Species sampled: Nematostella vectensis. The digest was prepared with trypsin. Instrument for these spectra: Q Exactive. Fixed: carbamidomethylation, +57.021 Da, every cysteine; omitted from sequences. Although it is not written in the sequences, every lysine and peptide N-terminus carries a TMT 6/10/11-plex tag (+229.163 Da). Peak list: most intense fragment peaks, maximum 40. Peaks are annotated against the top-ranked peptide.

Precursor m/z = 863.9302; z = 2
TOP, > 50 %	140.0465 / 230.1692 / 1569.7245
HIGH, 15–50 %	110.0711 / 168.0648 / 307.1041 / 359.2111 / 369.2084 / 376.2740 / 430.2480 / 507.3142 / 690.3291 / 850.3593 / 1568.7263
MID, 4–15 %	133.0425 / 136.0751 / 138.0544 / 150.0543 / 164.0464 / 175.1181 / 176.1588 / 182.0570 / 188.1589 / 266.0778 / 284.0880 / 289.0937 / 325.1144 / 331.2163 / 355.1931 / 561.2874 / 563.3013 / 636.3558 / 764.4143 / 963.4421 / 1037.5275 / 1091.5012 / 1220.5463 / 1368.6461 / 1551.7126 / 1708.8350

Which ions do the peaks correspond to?
376.2740 is y1 +K | 507.3142 is y2 +M | 636.3558 is y3 +E | 764.4143 is y4 +Q | 1037.5275 is y6 +CI | 1368.6461 is y9 +AME | 359.2111 is b1 +E | 430.2480 is b2 +A | 561.2874 is b3 +M | 690.3291 is b4 +E | 850.3593 is b5 +C | 963.4421 is b6 +I | 1091.5012 is b7 +Q | 1220.5463 is b8 +E | 331.2163 is a1 | 133.0425 is imm. C(cam) | 230.1692 is cleaved tag

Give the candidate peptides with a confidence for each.
EAMECIQEMK (firm, 99%)

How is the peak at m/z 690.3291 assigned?
The signal at m/z 690.3291 corresponds to b4, namely the first 4 residues (EAME), charge 1+.

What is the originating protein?
Eukaryotic translation initiation factor 4 gamma 2 (NEMVEDRAFT_v1g130495, A7ST03), residues 481 to 490.

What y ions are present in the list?
y1, y2, y3, y4, y6 and y9.

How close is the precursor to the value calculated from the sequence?
The m/z should be 863.9325 in theory, so the error is -2.7 ppm.